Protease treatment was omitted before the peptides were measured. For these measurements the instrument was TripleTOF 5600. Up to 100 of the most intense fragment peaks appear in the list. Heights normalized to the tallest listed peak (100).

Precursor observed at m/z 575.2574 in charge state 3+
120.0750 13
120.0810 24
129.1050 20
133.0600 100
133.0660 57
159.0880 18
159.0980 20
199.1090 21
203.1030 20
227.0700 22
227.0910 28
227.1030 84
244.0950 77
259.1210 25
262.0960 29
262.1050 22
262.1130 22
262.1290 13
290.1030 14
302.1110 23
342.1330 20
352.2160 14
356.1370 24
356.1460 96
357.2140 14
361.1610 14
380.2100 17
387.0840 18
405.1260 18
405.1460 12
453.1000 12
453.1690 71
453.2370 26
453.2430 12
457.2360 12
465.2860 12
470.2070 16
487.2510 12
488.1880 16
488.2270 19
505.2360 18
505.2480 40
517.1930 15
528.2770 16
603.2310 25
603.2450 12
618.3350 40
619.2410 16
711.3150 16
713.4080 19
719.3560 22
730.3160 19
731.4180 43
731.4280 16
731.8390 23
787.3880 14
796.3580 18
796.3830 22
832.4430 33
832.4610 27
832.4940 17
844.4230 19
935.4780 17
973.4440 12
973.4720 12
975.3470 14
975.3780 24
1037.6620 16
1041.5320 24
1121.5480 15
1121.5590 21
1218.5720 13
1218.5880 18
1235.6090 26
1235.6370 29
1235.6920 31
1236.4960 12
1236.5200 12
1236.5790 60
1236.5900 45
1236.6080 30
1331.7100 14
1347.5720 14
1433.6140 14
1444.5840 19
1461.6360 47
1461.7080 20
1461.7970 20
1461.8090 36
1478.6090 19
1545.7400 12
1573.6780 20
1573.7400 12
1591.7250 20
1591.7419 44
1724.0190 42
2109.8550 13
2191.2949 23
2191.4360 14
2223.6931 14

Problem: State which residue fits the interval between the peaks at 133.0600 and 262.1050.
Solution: The gap comes to 129.0450. The residue that fits is glutamate (E), residue mass 129.0426.

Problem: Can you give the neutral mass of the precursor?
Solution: Neutral mass = 3 × (m/z − 1.00728) = 1722.750 Da.

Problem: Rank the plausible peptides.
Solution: FNKDLLTCWDPEEN, probability 99%

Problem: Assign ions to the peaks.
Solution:
ion	m/z
y1	133.0600
internal PEE	356.1460
y2-H2O	244.0950
b10	1236.5790
b6	731.4180
b5	618.3350
b7	832.4610
y5	603.2310
imm(F)	120.0810
b12 2+	731.8390
y2	262.1050
b2	262.1130
b13	1591.7250
internal DPE	342.1330
b13-H2O	1573.6780
b6-H2O	713.4080
b4-NH3	488.2270
b13 2+	796.3580
internal CWD	405.1260
b4	505.2360
b8	935.4780
y4	488.1880
y4-H2O	470.2070
b9	1121.5480
b13-H2O 2+	787.3880
y8-H2O	975.3470
b6-H2O 2+	357.2140
b10-H2O	1218.5720
b4-H2O	487.2510

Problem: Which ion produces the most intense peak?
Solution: What appears at m/z 133.0600 is y1, namely the last residue (N), charge 1+.

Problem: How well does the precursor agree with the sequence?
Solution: By calculation the m/z is 575.2593, which means an error of -3.2 ppm.

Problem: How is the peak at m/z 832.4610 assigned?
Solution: The peak at m/z 832.4610 is b7: the first 7 residues (FNKDLLT), charge 1+.